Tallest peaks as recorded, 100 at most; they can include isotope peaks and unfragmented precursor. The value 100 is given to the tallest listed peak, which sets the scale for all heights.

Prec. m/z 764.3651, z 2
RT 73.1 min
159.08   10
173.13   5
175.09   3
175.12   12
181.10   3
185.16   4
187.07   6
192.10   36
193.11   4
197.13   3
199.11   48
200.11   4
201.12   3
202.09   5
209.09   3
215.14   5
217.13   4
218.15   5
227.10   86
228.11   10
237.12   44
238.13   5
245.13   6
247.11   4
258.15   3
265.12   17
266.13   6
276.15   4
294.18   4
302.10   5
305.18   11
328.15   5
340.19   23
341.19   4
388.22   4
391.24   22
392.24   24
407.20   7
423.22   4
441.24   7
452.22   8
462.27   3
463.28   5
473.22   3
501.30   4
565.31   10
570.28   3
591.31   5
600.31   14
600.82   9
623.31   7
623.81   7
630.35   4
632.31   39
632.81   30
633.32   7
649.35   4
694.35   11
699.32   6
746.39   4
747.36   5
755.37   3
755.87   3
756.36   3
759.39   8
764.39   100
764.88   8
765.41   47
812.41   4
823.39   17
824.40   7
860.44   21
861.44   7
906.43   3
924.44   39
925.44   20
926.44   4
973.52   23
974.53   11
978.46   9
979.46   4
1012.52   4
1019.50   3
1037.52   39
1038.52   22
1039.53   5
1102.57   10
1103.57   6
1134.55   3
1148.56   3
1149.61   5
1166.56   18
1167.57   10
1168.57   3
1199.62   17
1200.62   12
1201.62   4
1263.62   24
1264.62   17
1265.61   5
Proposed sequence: YTPELTEELM[Oxidation]SAK
Estimated confidence: high, 99%
Modified residues: oxidation on M10
Theoretical neutral mass: 1526.7174 Da
Matched intensity: 53%
Backbone bonds with an ion: 10 of 12
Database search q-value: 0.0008
From protein: Uncharacterized protein (A0A8R1WG88)
Location: 47-59
Protein's organism: Bombyx mori
Order taken from the database: Y1-T2, A12-K13
Fragment matches: 201.12 -> y2-NH3 | 218.15 -> y2 | 237.12 -> a2 | 238.13 -> a2 isotope | 247.11 -> b2-H2O | 265.12 -> b2 | 305.18 -> y3 | 328.15 -> int. TPE | 340.19 -> int. PEL | 341.19 -> int. PEL isotope | 441.24 -> int. TPEL | 452.22 -> y4 | 501.30 -> y5-CH4SO | 565.31 -> y5 | 570.28 -> int. PELTE | 600.31 -> y11-CH4SO²⁺ | 600.82 -> y11-CH4SO²⁺ isotope | 623.31 -> y11-H2O²⁺ | 623.81 -> y11-H2O²⁺ isotope | 630.35 -> y6-CH4SO | 632.31 -> y11²⁺ | 632.81 -> y11²⁺ isotope | 633.32 -> y11²⁺ 2nd isotope | 694.35 -> y6 | 699.32 -> int. PELTEE | 755.37 -> p-H2O²⁺ | 755.87 -> p-H2O²⁺ isotope | 759.39 -> y7-CH4SO | 823.39 -> y7 | 824.40 -> y7 isotope | 860.44 -> y8-CH4SO | 861.44 -> y8-CH4SO isotope | 906.43 -> y8-H2O | 924.44 -> y8 | 925.44 -> y8 isotope | 926.44 -> y8 2nd isotope | 973.52 -> y9-CH4SO | 974.53 -> y9-CH4SO isotope | 1019.50 -> y9-H2O | 1037.52 -> y9 | 1038.52 -> y9 isotope | 1039.53 -> y9 2nd isotope | 1102.57 -> y10-CH4SO | 1103.57 -> y10-CH4SO isotope | 1148.56 -> y10-H2O | 1166.56 -> y10 | 1167.57 -> y10 isotope | 1168.57 -> y10 2nd isotope | 1199.62 -> y11-CH4SO | 1200.62 -> y11-CH4SO isotope | 1201.62 -> y11-CH4SO 2nd isotope | 1263.62 -> y11 | 1264.62 -> y11 isotope

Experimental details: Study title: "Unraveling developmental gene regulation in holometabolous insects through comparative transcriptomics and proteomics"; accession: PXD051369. The sample was taken from Bombyx mori. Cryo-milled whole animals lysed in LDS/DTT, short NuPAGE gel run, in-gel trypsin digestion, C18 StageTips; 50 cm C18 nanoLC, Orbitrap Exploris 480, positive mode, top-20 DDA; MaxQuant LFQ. Sample details: material: whole animal; time: pupa, day 3 post-pupation; stage: pupa. Proteins were digested with trypsin. Mass spectrometer Orbitrap Exploris 480, fragmentation HCD.